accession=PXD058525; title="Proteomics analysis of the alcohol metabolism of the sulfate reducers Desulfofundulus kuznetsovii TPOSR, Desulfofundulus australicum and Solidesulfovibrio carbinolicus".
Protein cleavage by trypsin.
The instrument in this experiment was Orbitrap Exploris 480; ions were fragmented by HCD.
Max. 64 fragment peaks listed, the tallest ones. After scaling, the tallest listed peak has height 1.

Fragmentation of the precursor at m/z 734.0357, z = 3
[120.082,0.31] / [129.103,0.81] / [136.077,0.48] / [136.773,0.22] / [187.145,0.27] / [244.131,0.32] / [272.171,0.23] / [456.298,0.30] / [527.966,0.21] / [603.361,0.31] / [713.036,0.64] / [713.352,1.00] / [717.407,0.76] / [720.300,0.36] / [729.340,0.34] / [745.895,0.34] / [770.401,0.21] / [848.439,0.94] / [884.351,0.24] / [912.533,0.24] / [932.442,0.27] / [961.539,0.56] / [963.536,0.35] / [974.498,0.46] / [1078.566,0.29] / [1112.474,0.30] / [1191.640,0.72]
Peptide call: DRM(ox)WDYLDKLMNFALPR
Estimated confidence: 90%
Other candidates: n/a
Modified residues: oxidation on M3
Intensity explained: 34%
Protein: Large ribosomal subunit protein uL5 (rplE, A0A4P6HML8)
Position in protein: 94-110
Precursor neutral mass: 2199.085 Da
Residues whose order the peaks leave open: D1-K9, A14-L15, P16-R17
Peak labels: 120.082 (imm F), 136.077 (imm Y), 272.171 (y(2)), 456.298 (y(4)), 603.361 (y(5)), 717.407 (y(6)), 848.439 (y(7)), 961.539 (y(8))